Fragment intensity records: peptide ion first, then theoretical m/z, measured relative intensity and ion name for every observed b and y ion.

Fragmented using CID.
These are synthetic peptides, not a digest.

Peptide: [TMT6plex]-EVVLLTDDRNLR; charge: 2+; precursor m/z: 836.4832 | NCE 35
288.203; 2% = y2
359.213; 19% = b1
402.246; 26% = y3
458.281; 24% = b2
557.350; 33% = b3
558.347; 75% = y4
607.846; 2% = y10++
635.864; 3% = b9++
657.380; 28% = y11++
670.434; 36% = b4
673.374; 47% = y5
692.885; 4% = b10++
749.427; 33% = b11++
783.518; 33% = b5
788.401; 18% = y6
884.565; 11% = b6
889.449; 3% = y7
999.592; 100% = b7
1002.533; 4% = y8
1114.619; 86% = b8
1115.617; 38% = y9
1214.685; 2% = y10
1270.720; 4% = b9
1313.754; 3% = y11
1384.763; 3% = b10
1497.847; 11% = b11

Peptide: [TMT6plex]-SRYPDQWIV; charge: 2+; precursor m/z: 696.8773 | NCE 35
231.170; 2% = y2
317.202; 1% = b1
424.727; 80% = b5++
473.303; 4% = b2
488.756; 24% = b6++
545.308; 4% = y4
581.796; 83% = b7++
636.367; 4% = b3
638.338; 100% = b8++
660.335; 1% = y5
757.388; 1% = y6
848.446; 42% = b5
920.451; 2% = y7
976.505; 11% = b6
1076.552; 1% = y8
1162.584; 14% = b7

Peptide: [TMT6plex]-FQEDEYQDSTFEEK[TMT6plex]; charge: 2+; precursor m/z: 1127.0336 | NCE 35
376.276; 21% = y1
377.239; 13% = b1
505.318; 30% = y2
606.801; 6% = y8++
634.361; 24% = y3
749.367; 75% = b4
781.429; 15% = y4
874.889; 1% = y12++
878.409; 34% = b5
882.477; 9% = y5
938.918; 1% = y13++
969.509; 100% = y6
1041.473; 18% = b6
1084.536; 27% = y7
1169.531; 8% = b7
1212.595; 8% = y8
1284.558; 77% = b8
1371.590; 4% = b9
1375.658; 18% = y9
1472.638; 2% = b10
1504.700; 34% = y10
1619.727; 10% = y11
1748.770; 9% = y12
1877.792; 14% = b13